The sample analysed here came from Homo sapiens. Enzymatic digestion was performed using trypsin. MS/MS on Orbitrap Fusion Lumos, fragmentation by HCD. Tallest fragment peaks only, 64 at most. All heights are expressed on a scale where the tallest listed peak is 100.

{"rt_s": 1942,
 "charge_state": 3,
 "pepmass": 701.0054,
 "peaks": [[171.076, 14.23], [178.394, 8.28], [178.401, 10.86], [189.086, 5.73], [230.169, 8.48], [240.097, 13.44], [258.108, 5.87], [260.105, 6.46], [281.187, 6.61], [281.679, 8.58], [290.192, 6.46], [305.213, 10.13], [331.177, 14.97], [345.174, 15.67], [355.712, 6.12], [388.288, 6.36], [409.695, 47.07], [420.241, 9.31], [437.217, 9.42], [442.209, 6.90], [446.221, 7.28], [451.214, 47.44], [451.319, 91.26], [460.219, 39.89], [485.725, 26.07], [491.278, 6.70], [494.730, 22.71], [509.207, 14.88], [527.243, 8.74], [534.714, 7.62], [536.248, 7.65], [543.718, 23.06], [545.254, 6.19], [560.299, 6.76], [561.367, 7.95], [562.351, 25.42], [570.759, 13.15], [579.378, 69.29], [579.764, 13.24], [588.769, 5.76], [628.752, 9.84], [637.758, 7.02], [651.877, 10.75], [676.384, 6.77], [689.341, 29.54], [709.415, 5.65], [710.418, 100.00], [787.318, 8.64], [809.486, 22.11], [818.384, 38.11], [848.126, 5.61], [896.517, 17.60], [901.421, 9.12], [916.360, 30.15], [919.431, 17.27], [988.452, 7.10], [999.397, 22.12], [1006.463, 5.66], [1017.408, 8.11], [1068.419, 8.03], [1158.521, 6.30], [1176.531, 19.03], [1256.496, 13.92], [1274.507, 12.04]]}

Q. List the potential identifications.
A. [+304.2071]-DAS[+79.9663]EETSTSVMQK[+304.2071]
Assignment confidence: 99%

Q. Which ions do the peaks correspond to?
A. y3 710.418 | y1 451.319 | y2 579.378 | b5-H3PO4 818.384 | b5 916.360 | b4-H3PO4 689.341 | y2-NH3 562.351 | b6-H2O 999.397 | y4 809.486 | y5 896.517 | b6-H3PO4 919.431 | int TS-H2O 171.076 | b9-H2O 1274.507 | intact tag 305.213 | b1 420.241 | b4 787.318 | y2-NH3²⁺ 281.679 | b6 1017.408 | y2-H2O 561.367 | b3-H3PO4 560.299 | b2 491.278 | int MQ 260.105 | y2²⁺ 290.192 | y3²⁺ 355.712 | int TS 189.086 | b7-H3PO4 1006.463

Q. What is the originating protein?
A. Nonsense-mediated mRNA decay factor SMG9 (SMG9, Q9H0W8), residues 51 to 63.

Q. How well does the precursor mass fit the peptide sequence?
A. With a calculated m/z of 701.0054, the error comes to 0.0 ppm.

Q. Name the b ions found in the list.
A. b1, b2, b4, b5 and b6.

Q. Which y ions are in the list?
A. y1, y2, y3, y4 and y5.